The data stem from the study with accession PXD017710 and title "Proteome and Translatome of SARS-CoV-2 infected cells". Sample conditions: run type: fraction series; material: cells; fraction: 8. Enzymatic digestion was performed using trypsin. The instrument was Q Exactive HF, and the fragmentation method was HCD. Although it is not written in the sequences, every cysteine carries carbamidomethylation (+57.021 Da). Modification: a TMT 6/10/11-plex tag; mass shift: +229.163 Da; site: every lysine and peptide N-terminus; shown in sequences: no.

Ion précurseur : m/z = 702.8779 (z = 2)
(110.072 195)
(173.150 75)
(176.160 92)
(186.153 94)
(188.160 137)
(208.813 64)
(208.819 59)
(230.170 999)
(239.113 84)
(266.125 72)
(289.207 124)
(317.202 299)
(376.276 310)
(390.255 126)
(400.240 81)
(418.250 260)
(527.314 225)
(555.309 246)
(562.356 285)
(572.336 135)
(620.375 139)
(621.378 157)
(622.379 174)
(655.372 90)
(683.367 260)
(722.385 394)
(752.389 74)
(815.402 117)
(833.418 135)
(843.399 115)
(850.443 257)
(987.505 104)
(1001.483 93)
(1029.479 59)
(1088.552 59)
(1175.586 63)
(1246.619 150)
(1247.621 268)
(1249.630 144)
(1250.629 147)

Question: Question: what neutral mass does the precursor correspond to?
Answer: Subtract 1.00728 from the m/z and multiply the result by 2: 1403.741 Da.

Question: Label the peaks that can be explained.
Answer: 110.072 immonium H | 230.170 whole tag | 239.113 internal TH | 266.125 internal HQ | 289.207 a(1) | 317.202 b(1) | 376.276 y(1) | 390.255 a(2) | 400.240 b(2)-H2O | 418.250 b(2) | 527.314 a(3) | 555.309 b(3) | 562.356 y(2) | 655.372 a(4) | 683.367 b(4) | 722.385 y(3) | 815.402 a(5) | 833.418 y(4)-NH3 | 843.399 b(5) | 850.443 y(4) | 987.505 y(5) | 1001.483 a(6) | 1029.479 b(6) | 1088.552 y(6)

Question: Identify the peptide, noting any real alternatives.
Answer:
  STHQCWK: 99%